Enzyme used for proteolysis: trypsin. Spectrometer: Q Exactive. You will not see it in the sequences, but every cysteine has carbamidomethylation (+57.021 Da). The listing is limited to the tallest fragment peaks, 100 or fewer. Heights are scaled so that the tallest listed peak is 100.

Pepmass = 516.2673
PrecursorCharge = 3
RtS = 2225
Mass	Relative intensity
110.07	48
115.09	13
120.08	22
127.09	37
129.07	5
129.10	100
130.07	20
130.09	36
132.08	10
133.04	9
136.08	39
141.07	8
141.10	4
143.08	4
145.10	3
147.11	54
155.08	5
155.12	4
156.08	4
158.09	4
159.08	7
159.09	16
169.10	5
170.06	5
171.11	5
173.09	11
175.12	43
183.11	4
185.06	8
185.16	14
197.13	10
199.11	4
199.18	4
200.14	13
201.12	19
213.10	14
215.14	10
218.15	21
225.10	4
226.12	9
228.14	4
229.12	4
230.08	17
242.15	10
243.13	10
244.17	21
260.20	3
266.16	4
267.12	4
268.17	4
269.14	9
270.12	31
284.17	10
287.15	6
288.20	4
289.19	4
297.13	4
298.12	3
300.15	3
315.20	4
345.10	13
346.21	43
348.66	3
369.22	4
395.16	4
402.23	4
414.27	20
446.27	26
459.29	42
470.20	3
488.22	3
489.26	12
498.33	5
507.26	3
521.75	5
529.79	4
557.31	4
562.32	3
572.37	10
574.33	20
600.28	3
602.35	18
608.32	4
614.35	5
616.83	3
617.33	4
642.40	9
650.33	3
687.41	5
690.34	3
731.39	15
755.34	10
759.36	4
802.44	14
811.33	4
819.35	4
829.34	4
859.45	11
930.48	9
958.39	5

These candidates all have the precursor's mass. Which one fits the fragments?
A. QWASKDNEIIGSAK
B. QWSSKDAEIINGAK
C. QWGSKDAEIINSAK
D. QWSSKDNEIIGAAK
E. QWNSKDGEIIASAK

D; QWSSKDNEIIGAAK.

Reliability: near certain, 99%
Peak annotations: 129.10 [y1-18], 130.09 [y1-17], 145.10 [y3^2+], 147.11 [y1], 159.09 [immonium W], 200.14 [y2-18], 201.12 [y2-17], 218.15 [y2], 242.15 [int(IGA)], 287.15 [a2], 289.19 [y3], 297.13 [b2-18], 298.12 [b2-17], 300.15 [b5-18^2+], 346.21 [y4], 459.29 [y5], 529.79 [y10^2+], 572.37 [y6], 600.28 [b5-17], 608.32 [y12-17^2+], 616.83 [y12^2+], 617.33 [y12^2+ isotope], 829.34 [b7-17], 930.48 [y9], 958.39 [b8-17]